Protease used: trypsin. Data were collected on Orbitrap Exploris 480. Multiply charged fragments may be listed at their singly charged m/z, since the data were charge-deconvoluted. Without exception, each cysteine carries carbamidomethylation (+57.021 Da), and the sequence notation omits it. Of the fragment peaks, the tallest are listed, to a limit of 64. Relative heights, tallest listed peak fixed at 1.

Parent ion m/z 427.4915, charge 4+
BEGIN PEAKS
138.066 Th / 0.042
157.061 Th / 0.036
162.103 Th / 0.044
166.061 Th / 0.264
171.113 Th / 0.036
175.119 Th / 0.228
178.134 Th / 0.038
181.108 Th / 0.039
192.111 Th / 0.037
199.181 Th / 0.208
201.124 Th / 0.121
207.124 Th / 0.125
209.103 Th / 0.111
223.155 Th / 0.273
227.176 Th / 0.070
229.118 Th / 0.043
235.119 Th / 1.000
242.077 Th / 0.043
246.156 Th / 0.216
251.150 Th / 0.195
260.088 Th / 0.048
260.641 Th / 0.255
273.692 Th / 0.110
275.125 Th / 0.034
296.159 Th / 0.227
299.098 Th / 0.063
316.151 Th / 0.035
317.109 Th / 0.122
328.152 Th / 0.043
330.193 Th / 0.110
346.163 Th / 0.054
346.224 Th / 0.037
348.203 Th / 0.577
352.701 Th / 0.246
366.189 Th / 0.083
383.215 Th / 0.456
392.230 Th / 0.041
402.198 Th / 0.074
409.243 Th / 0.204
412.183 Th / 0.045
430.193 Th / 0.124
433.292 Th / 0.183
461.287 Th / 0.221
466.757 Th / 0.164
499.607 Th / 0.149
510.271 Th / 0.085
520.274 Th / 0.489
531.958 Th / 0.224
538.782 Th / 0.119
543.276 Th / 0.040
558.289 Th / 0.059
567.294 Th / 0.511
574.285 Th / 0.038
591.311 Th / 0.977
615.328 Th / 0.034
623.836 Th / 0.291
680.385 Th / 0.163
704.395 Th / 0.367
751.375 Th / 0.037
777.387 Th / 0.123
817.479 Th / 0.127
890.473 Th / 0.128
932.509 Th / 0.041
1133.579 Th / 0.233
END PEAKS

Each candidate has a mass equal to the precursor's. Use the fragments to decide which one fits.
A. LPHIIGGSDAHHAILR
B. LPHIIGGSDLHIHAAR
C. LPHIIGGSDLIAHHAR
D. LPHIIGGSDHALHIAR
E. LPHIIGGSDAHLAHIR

C, sequence LPHIIGGSDLIAHHAR.

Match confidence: very high
Annotation: 175.119 (y1); 246.156 (y2); 383.215 (y3); 192.111 (y3++); 520.274 (y4); 260.641 (y4++); 591.311 (y5); 296.159 (y5++); 704.395 (y6); 352.701 (y6++); 817.479 (y7); 409.243 (y7++); 932.509 (y8); 466.757 (y8++); 510.271 (y9++); 538.782 (y10++); 1133.579 (y11); 567.294 (y11++); 623.836 (y12++); 680.385 (y13++); 499.607 (y14+++); 531.958 (y15+++); 348.203 (b3); 461.287 (b4); 890.473 (b9); 366.189 (y3-NH3); 574.285 (y5-NH3); 558.289 (y11-H2O++); 615.328 (y12-NH3++); 330.193 (b3-H2O); 433.292 (a4); 171.113 (int IG); 181.108 (int AH-CO); 199.181 (int II-CO); 201.124 (int DL-CO); 207.124 (int PH-CO); 209.103 (int AH); 223.155 (int HI-CO); 227.176 (int II); 229.118 (int DL); 235.119 (int PH); 242.077 (int GSD-H2O); 251.150 (int HI); 260.088 (int GSD); 275.125 (int HH); 316.151 (int SDL); 317.109 (int GGSD); 346.163 (int AHH)